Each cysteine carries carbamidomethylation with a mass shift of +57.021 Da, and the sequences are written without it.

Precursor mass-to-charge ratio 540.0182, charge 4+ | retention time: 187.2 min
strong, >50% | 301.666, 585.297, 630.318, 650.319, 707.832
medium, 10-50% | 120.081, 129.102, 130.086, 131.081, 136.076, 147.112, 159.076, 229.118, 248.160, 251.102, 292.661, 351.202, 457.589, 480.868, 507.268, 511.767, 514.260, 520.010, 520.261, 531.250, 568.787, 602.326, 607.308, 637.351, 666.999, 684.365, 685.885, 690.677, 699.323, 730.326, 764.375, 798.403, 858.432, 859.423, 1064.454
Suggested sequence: SADRTVIDYNGERTLDGFK (0.99)
Elemental formula: C92H145N27O33
Mass error: -2.8 ppm
Cleavages seen: 10 of 18
Species: Homo sapiens
Measured neutral mass: 2156.044 Da
Residues whose order the peaks leave open: D3-T5, G11-D16, G17-F18
Peak assignments: [(120.081, "imm(F)"), (129.102, "y1-H2O"), (130.086, "y1-NH3"), (131.081, "a2"), (136.076, "imm(Y)"), (147.112, "y1"), (159.076, "b2"), (229.118, "internal ID"), (351.202, "y3"), (511.767, "y9++"), (531.250, "b5"), (568.787, "y10++"), (602.326, "a6"), (630.318, "b6"), (650.319, "y11++"), (666.999, "y17+++"), (690.677, "y18+++"), (699.323, "y12-NH3++"), (707.832, "y12++"), (764.375, "y13++"), (858.432, "b8")]

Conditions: Taxonomy: Homo sapiens. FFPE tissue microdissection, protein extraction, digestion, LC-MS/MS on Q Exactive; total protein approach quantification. Recorded for this sample: material: colorectal tissue, microdissected cells (FFPE); clinical group: normal mucosa. Fragmentation technique: HCD.